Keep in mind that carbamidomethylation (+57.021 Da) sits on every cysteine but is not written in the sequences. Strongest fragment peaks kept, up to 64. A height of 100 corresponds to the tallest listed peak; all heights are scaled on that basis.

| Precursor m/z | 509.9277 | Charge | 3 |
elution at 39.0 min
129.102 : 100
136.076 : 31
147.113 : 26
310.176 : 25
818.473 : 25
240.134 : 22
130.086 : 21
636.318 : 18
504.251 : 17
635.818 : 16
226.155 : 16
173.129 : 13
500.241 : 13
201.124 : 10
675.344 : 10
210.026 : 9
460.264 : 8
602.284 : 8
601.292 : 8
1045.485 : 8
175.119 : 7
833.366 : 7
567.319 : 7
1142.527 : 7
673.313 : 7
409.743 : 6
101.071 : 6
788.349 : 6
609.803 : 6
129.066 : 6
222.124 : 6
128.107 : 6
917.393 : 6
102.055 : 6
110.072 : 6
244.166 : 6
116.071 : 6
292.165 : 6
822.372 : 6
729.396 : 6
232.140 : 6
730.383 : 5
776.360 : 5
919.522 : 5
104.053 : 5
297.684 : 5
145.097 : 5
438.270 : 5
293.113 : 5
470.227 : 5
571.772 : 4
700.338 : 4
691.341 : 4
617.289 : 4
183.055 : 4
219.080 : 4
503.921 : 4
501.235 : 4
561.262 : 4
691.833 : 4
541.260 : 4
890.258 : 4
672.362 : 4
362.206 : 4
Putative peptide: KEKPKEDAYEYK
Assignment confidence: 99%
Mass error: -0.3 ppm
Backbone bonds with an ion: 10 of 11
Neutral mass: 1526.761 Da
Annotated peaks: Imm-E = 102.055; y1-H2O = 129.102; y1-NH3 = 130.086; Imm-Y = 136.076; y1 = 147.113; b2-H2O = 240.134; y2-H2O = 292.165; b5-NH3^2 = 297.684; y2 = 310.176; b6-NH3^2 = 362.206; int. PKED = 470.227; p-H2O^3 = 503.921; p-NH3^3 = 504.251; int. PKEDA = 541.260; y9^2 = 571.772; b10-NH3^2 = 601.292; y4 = 602.284; b10^2 = 609.803; y10^2 = 635.818; y10^2 13C = 636.318; y5 = 673.313; b11^2 = 691.341; y11-NH3^2 = 691.833; y11^2 = 700.338; y6 = 788.349; y7 = 917.393; y8 = 1045.485; y9 = 1142.527

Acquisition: Sample origin: Homo sapiens. Sample conditions: material: cell line; strain: PEO1. Cleaved with trypsin. Fragmentation = HCD.